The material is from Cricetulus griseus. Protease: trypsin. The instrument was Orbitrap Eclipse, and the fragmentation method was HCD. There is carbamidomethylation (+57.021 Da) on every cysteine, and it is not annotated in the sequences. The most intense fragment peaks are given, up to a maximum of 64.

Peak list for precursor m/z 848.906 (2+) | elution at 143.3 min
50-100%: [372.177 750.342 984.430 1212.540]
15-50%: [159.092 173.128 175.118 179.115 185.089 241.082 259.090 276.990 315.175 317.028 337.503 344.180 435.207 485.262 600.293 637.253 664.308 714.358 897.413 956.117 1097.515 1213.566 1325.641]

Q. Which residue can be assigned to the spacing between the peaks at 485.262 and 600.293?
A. The gap amounts to 115.031; the matching residue is aspartate (D) at residue mass 115.027.

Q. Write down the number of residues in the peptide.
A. It contains 14 residues.

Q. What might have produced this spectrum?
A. (+42.01)-SEILDLSFLSDMER (prob. 99%)

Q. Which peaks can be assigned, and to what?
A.
y1+: 175.12
b2-H2O+: 241.08
b2+: 259.09
a3+: 344.18
b3+: 372.18
y3+: 435.21
b4+: 485.26
b5+: 600.29
y5+: 637.25
y6+: 750.34
y7+: 897.41
y8+: 984.43
y9+: 1097.52
y10+: 1212.54
y11+: 1325.64